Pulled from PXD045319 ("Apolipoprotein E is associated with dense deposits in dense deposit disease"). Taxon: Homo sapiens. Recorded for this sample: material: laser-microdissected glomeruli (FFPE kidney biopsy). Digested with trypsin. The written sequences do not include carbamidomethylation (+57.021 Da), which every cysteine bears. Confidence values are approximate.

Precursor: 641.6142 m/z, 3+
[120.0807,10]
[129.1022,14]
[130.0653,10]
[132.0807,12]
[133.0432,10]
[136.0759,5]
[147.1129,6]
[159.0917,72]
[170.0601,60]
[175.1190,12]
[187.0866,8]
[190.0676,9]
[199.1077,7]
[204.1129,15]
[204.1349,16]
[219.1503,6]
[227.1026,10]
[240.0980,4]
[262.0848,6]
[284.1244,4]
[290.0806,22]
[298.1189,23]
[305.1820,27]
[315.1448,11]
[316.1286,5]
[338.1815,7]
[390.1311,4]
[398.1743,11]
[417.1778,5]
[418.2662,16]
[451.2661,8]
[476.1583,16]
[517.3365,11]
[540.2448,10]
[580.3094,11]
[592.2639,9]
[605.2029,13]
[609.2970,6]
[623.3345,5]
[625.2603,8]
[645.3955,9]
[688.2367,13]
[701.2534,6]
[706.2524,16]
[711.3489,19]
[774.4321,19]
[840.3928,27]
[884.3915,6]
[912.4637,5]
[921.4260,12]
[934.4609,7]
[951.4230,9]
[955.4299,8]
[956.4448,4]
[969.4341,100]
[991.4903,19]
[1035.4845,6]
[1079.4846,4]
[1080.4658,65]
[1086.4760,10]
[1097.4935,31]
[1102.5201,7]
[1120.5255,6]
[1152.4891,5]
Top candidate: CEWETPEGCEQVLTGK
Confidence: 99%
Modified residues: only the fixed ones
Formula: C80H123N21O30S2
Theoretical neutral mass: 1921.8186 Da
Mass error: +1.1 ppm
Explained intensity: 37%
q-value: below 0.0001
Residues the ladder does not order: C1-E2
Marked peaks: y1-H2O = 129.1022; a1 = 133.0432; y1 = 147.1129; Imm-W = 159.0917; y2 = 204.1349; a2 = 262.0848; int. PEG = 284.1244; b2 = 290.0806; y3 = 305.1820; int. WET = 417.1778; y4 = 418.2662; b3 = 476.1583; y5 = 517.3365; b4 = 605.2029; y11²⁺ = 609.2970; y6 = 645.3955; b5-H2O = 688.2367; int. PEGCEQ = 701.2534; b5 = 706.2524; y7 = 774.4321; y8 = 934.4609; y9 = 991.4903; y10-H2O = 1102.5201; y10 = 1120.5255
Probably co-isolated: WQEEMELYR (2+, m/z 642.29): y1 = 175.1190; b2 = 315.1448; y2 = 338.1815; y3 = 451.2661; y4 = 580.3094; y5 = 711.3489; y6 = 840.3928; y7 = 969.4341; y8 = 1097.4935